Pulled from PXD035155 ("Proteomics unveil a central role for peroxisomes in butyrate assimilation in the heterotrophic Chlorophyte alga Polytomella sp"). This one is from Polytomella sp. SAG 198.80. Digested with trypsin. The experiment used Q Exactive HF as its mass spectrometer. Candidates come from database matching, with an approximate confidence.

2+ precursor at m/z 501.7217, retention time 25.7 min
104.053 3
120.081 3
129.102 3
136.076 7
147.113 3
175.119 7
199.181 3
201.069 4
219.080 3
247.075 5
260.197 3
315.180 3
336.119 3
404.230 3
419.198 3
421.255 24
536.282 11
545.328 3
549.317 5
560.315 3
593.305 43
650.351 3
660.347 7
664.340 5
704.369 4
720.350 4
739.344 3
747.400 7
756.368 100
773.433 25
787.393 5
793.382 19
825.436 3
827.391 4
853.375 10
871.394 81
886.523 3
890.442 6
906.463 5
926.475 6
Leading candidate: MDYGDFVR (confidence 0.99)
PTMs: none | Elemental formula: C44H63N11O14S | Precursor error: +1.2 ppm | Intensity explained: 67% | Bond coverage: 6 of 7 | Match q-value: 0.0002 | Protein: glucose-1-phosphate adenylyltransferase (PPAR00522_LOCUS19356, A0A7S0VIV1) | Residues: 215-222 | Residues whose order the peaks leave open: F6-V7
Fragment assignments:
104.053	imm(M)
120.081	imm(F)
136.076	imm(Y)
175.119	y1
219.080	a2
247.075	b2
336.119	internal DYG
404.230	y3-NH3
421.255	y3
536.282	y4
593.305	y5
739.344	y6-NH3
756.368	y6
871.394	y7